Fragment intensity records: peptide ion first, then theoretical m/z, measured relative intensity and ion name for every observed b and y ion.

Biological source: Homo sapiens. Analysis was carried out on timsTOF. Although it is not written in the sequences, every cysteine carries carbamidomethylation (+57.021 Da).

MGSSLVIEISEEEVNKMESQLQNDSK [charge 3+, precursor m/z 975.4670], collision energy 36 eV
(363.133 : 82) <b4>, (476.217 : 67) <b5>, (575.286 : 26) <b6>,
(591.273 : 49) <y5>, (688.370 : 30) <b7>, (704.357 : 43) <y6>,
(760.872 : 96) <y13++>, (817.412 : 59) <b8>, (919.448 : 39) <y8>,
(997.952 : 100) <y17++>, (1003.477 : 54) <b18++>, (1048.491 : 33) <y9>,
(1054.494 : 86) <y18++>, (1111.022 : 37) <b20++>, (1119.016 : 59) <y19++>,
(1167.564 : 34) <b21++>, (1175.558 : 60) <y20++>, (1225.092 : 96) <y21++>,
(1325.150 : 57) <y23++>, (1346.128 : 56) <b24++>

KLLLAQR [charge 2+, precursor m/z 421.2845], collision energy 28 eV
(303.178 : 27) <y2>, (374.215 : 16) <y3>, (468.354 : 19) <b4>,
(487.299 : 36) <y4>, (600.383 : 51) <y5>, (713.467 : 100) <y6>

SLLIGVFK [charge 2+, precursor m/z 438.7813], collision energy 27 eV
(201.123 : 13) <b2>, (294.181 : 80) <y2>, (314.207 : 43) <b3>,
(393.250 : 65) <y3>, (450.271 : 37) <y4>, (563.355 : 35) <y5>,
(676.439 : 100) <y6>

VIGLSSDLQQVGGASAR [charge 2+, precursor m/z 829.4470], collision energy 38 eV
(270.181 : 27) <b3>, (333.188 : 47) <y3>, (383.265 : 28) <b4>,
(404.225 : 12) <y4>, (461.247 : 100) <y5>, (470.297 : 24) <b5>,
(518.268 : 75) <y6>, (557.329 : 64) <b6>, (617.337 : 49) <y7>,
(672.356 : 19) <b7>, (745.395 : 18) <y8>, (785.440 : 35) <b8>,
(873.454 : 49) <y9>, (913.499 : 15) <b9>, (986.538 : 15) <y10>,
(1041.557 : 18) <b10>, (1101.565 : 17) <y11>, (1140.626 : 15) <b11>,
(1188.597 : 31) <y12>, (1275.629 : 54) <y13>, (1325.706 : 10) <b14>,
(1388.713 : 18) <y14>, (1445.734 : 14) <y15>

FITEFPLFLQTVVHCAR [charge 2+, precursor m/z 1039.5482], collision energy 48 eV
(491.250 : 71) <b4>, (543.246 : 100) <y4>, (638.318 : 38) <b5>,
(642.314 : 59) <y5>, (735.371 : 43) <b6>, (741.382 : 28) <y6>,
(842.430 : 33) <y7>, (848.455 : 17) <b7>, (970.489 : 62) <y8>,
(1083.573 : 34) <y9>, (1108.608 : 32) <b9>, (1230.641 : 23) <y10>,
(1343.725 : 50) <y11>, (1436.782 : 20) <b12>, (1440.778 : 34) <y12>

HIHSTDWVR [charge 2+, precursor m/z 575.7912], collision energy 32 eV
(475.241 : 6) <b4>, (575.294 : 59) <y4>, (576.289 : 100) <b5>,
(676.341 : 40) <y5>, (763.373 : 20) <y6>, (877.395 : 10) <b7>,
(976.464 : 9) <b8>

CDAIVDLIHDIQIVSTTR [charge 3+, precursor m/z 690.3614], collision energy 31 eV
(276.065 : 22) <b2>, (347.102 : 100) <b3>, (460.186 : 30) <b4>,
(464.246 : 35) <y4>, (559.254 : 12) <b5>, (563.315 : 36) <y5>,
(585.317 : 33) <y10++>, (641.859 : 52) <y11++>, (674.281 : 18) <b6>,
(676.399 : 23) <y6>, (697.343 : 41) <b12++>, (698.401 : 32) <y12++>,
(753.885 : 31) <b13++>, (755.915 : 34) <y13++>, (787.365 : 13) <b7>,
(804.457 : 12) <y7>, (805.449 : 53) <y14++>, (861.991 : 49) <y15++>,
(897.459 : 21) <b16++>, (897.510 : 64) <y16++>, (900.450 : 38) <b8>,
(917.541 : 10) <y8>, (955.023 : 34) <y17++>, (1032.568 : 27) <y9>,
(1169.627 : 12) <y10>

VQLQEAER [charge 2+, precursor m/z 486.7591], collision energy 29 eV
(228.134 : 15) <b2>, (304.162 : 9) <y2>, (375.199 : 17) <y3>,
(469.277 : 11) <b4>, (504.241 : 46) <y4>, (632.300 : 58) <y5>,
(669.357 : 11) <b6>, (745.384 : 100) <y6>, (798.399 : 7) <b7>,
(873.442 : 14) <y7>

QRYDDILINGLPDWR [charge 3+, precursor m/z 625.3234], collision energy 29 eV
(287.143 : 91) <y4++>, (361.198 : 43) <y2>, (448.230 : 56) <b3>,
(476.225 : 50) <y3>, (542.301 : 46) <y9++>, (573.278 : 100) <y4>,
(594.804 : 80) <b10++>, (678.284 : 52) <b5>, (686.362 : 46) <y5>,
(743.383 : 63) <y6>, (791.368 : 37) <b6>, (795.402 : 36) <y13++>,
(857.426 : 85) <y7>, (904.452 : 30) <b7>, (970.510 : 29) <y8>,
(1017.536 : 58) <b8>, (1188.601 : 44) <b10>

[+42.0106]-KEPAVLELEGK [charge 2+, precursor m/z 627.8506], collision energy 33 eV
(300.155 : 100) <b2>, (333.177 : 31) <y3>, (397.208 : 61) <b3>,
(446.261 : 30) <y4>, (468.245 : 57) <b4>, (567.314 : 32) <b5>,
(575.304 : 64) <y5>, (688.388 : 79) <y6>, (787.456 : 57) <y7>,
(809.440 : 34) <b7>, (858.493 : 38) <y8>, (922.524 : 35) <b8>,
(955.546 : 99) <y9>, (1051.567 : 60) <b9>, (1084.589 : 33) <y10>,
(1108.589 : 50) <b10>

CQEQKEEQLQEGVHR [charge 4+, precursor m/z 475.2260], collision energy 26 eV
(289.096 : 63) <b2>, (312.178 : 100) <y2>, (402.171 : 60) <b6++>,
(411.246 : 75) <y3>, (418.139 : 31) <b3>, (419.730 : 48) <y7++>,
(468.268 : 52) <y4>, (530.722 : 57) <b8++>, (546.198 : 65) <b4>,
(587.264 : 62) <b9++>, (597.310 : 37) <y5>, (612.802 : 55) <y10++>,
(651.293 : 47) <b10++>, (674.293 : 26) <b5>, (676.849 : 44) <y11++>,
(725.369 : 76) <y6>, (803.335 : 56) <b6>, (838.453 : 18) <y7>,
(932.378 : 48) <b7>, (1060.436 : 44) <b8>, (1173.521 : 32) <b9>

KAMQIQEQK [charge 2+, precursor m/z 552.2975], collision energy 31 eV
(275.171 : 90) <y2>, (331.180 : 67) <b3>, (404.214 : 75) <y3>,
(459.238 : 96) <b4>, (532.273 : 66) <y4>, (572.323 : 84) <b5>,
(645.357 : 50) <y5>, (700.381 : 53) <b6>, (773.415 : 100) <y6>,
(829.424 : 52) <b7>, (904.456 : 36) <y7>, (957.482 : 42) <b8>,
(975.493 : 71) <y8>

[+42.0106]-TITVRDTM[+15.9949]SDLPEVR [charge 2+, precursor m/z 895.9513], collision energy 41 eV
(500.283 : 59) <y4>, (613.367 : 68) <y5>, (1178.536 : 68) <y10>,
(1291.620 : 100) <b11>